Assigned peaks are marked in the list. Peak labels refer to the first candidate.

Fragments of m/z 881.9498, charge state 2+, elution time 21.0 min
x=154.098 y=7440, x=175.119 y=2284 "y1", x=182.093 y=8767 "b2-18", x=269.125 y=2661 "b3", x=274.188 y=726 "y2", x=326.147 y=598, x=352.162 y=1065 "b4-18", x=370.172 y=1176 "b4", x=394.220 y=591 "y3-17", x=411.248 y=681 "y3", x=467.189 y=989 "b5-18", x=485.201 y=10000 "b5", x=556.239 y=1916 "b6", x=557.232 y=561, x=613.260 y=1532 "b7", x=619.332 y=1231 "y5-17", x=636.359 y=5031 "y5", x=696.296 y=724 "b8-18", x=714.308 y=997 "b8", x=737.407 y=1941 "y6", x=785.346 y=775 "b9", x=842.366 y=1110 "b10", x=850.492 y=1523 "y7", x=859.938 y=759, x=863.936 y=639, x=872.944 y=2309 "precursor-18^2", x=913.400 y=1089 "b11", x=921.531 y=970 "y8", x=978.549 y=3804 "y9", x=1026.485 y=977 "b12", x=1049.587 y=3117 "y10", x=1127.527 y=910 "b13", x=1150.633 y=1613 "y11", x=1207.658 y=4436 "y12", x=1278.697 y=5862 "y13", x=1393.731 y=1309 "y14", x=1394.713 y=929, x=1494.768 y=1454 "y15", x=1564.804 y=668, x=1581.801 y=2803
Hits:
  QAS(-h2o)TDAGTAGALTPQHVR (40%)
  QAST(-h2o)DAGTAGALTPQHVR (15%)
  something unlisted (45%)
Observed mass: 1761.885 Da

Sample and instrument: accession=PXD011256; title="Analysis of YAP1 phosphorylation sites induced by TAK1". Taxon: Homo sapiens. Recorded for this sample: strain: HEK293T; material: cells; genotype: Flag-YAP with HA-TAK1 kinase-dead overexpression; extract: anti-Flag immunoprecipitate (YAP). The sample was digested using trypsin. Note that the data were acquired on LTQ Orbitrap Elite with HCD fragmentation.